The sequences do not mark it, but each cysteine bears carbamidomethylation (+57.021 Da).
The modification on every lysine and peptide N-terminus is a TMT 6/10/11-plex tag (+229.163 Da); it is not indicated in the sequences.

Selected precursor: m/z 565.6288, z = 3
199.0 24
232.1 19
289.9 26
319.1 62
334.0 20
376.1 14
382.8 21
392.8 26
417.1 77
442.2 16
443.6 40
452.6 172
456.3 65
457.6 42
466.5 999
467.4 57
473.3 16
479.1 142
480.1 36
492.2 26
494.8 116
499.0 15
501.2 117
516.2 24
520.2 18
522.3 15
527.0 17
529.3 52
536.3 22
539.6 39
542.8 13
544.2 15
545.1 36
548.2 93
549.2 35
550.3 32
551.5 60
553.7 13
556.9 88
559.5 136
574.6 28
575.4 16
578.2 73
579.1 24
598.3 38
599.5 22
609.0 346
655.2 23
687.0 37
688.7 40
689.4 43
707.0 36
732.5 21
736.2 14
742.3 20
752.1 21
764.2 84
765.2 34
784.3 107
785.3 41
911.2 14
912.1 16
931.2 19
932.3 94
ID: VIGVGEFGEVCSGR
Reliability: near certain
Could also be: none
Mass error: -0.9 ppm
Matched intensity: 58%
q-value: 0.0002
Species: Mus musculus
Residues whose order the peaks leave open: V1-V4, S12-R14
Fragment matches: 319.1 [y3] | 382.8 [y7(2+)] | 456.3 [y8(2+)] | 466.5 [b7(2+)] | 479.1 [y4] | 480.1 [y4 M+1] | 494.8 [b8(2+)] | 559.5 [b9(2+)] | 578.2 [y5] | 579.1 [y5 M+1] | 598.3 [b4] | 609.0 [b10(2+)] | 655.2 [b5] | 764.2 [y7] | 765.2 [y7 M+1] | 784.3 [b6] | 785.3 [b6 M+1]

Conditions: The sample was prepared from Mus musculus. The study asks how loss of sacsin, the protein mutated in the inherited cerebellar ataxia ARSACS, causes cellular deficits. Sacsin knockout and wild type human SH-SY5Y cells and mouse primary cortical neurons were profiled by proteome, phosphoproteome, kinome and surfaceome analyses. The single run here is a TMT-multiplexed primary neuron proteome search result that combines both genotypes. Protease: trypsin. Fragment ions were generated by CID. Fragment m/z values are accurate only to about 0.5.